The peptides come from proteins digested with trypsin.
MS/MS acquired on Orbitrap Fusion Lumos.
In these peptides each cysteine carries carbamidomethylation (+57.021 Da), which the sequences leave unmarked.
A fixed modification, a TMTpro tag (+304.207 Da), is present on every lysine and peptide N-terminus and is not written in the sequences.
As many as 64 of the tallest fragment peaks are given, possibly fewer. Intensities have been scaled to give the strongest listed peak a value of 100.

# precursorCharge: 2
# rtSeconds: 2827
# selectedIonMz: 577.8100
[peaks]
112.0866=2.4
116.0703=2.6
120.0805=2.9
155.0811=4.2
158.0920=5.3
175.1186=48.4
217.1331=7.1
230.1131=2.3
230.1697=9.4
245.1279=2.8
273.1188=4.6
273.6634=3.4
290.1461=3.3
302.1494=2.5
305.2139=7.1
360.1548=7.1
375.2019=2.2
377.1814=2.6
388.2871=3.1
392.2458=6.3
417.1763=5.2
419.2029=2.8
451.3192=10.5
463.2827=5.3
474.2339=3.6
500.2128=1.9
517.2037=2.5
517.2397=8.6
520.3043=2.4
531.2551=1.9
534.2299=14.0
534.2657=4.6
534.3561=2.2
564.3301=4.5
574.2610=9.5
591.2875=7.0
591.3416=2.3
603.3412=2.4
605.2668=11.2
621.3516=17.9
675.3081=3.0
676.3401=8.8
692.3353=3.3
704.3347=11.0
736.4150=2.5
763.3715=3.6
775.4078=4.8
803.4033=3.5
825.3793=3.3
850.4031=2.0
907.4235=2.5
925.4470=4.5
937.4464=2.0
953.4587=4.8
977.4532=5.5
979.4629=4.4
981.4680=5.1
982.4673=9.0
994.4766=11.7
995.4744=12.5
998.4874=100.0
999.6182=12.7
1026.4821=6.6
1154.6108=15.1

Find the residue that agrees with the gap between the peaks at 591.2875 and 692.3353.
That is a gap of 101.0478, so it matches threonine (T) (residue mass 101.0477).

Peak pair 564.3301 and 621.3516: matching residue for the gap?
Gap: 57.0215 | Match: glycine (G) | Residue mass: 57.0215

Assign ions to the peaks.
175.1186: y1+; 290.1461: y2+; 534.2657: y4+; 591.2875: y5+; 692.3353: y6+; 763.3715: y7+; 392.2458: b1+; 463.2827: b2+; 564.3301: b3+; 621.3516: b4+; 158.0920: y1-NH3+; 273.1188: y2-NH3+; 419.2029: y3-H2O+; 517.2397: y4-NH3+; 574.2610: y5-NH3+; 675.3081: y6-NH3+; 603.3412: b4-H2O+; 1154.6108: p+; 230.1131: ATG internal; 302.1494: GPF internal; 360.1548: PFD internal; 417.1763: GPFD internal; 112.0866: R-NH3 immonium; 120.0805: F immonium; 305.2139: intact tag

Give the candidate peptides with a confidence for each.
SATGPFDR
Confidence: firm, 99%

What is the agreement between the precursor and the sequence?
The deviation from the calculated m/z of 577.8099 is +0.2 ppm.